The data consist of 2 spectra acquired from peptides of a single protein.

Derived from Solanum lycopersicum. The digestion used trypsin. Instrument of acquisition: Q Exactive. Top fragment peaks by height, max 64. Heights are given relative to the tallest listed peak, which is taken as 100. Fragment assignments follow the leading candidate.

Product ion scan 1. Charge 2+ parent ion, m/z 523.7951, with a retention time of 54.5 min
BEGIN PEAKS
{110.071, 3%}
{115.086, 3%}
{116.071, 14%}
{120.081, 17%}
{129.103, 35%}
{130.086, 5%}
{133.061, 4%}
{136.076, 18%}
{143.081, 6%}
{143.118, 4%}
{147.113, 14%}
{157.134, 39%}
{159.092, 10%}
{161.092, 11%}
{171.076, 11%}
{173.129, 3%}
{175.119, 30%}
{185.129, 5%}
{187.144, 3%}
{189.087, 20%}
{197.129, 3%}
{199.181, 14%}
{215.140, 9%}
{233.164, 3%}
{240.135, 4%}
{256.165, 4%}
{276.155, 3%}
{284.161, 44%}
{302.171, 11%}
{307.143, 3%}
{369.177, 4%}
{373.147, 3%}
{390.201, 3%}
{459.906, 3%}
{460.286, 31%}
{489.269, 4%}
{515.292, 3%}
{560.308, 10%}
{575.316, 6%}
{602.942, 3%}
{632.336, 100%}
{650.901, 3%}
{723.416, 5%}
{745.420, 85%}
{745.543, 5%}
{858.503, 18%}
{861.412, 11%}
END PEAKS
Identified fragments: 175.12 is y1 +R; 460.29 is y4 +TLA; 575.32 is y5 +D; 632.34 is y6 +G; 745.42 is y7 +I; 858.50 is y8 +I; 189.09 is b2 +ST; 302.17 is b3 +I; 171.08 is b2-H2O; 284.16 is b3-H2O; 161.09 is a2; 187.14 is internal-TI-CO; 197.13 is internal-TI-H2O; 215.14 is internal-TI
Proposed peptides:
1. STIIGDTLAR | confident
Likely also present: ALDWAVNEK/2 at m/z 523.27, with 147.11 is y1; 185.13 is b2; 276.16 is y2; 390.20 is y3; 489.27 is y4; 560.31 is y5; 861.41 is y7

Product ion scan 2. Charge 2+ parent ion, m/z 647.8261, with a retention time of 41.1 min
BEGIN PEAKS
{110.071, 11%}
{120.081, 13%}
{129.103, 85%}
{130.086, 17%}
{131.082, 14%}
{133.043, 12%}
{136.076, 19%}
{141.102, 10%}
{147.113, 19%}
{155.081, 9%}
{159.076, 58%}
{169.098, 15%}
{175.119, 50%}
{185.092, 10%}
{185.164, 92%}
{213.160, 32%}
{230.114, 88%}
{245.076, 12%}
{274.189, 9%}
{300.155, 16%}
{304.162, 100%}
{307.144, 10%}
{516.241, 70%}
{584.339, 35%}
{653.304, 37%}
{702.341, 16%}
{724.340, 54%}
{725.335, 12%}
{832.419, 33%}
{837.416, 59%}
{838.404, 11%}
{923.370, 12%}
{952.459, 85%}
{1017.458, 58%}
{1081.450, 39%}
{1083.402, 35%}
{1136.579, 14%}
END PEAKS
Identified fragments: 175.12 is y1 +R; 304.16 is y2 +E; 516.24 is y4 +PD; 653.30 is y5 +H; 724.34 is y6 +A; 837.42 is y7 +L; 952.46 is y8 +D; 1136.58 is y10 +AI; 159.08 is b2 +SA; 230.11 is b3 +A; 131.08 is a2; 245.08 is internal-DE; 300.16 is internal-AID; 110.07 is imm(H)
Proposed peptides:
1. SAAIDLAHPDER | confident

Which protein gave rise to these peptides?
arginine--tRNA ligase (LOC101261392, A0A3Q7J2Z9).

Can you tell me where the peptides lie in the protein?
STIIGDTLAR (151-160), SAAIDLAHPDER (499-510).

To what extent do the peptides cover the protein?
Together they cover 22 out of 590 residues (4%).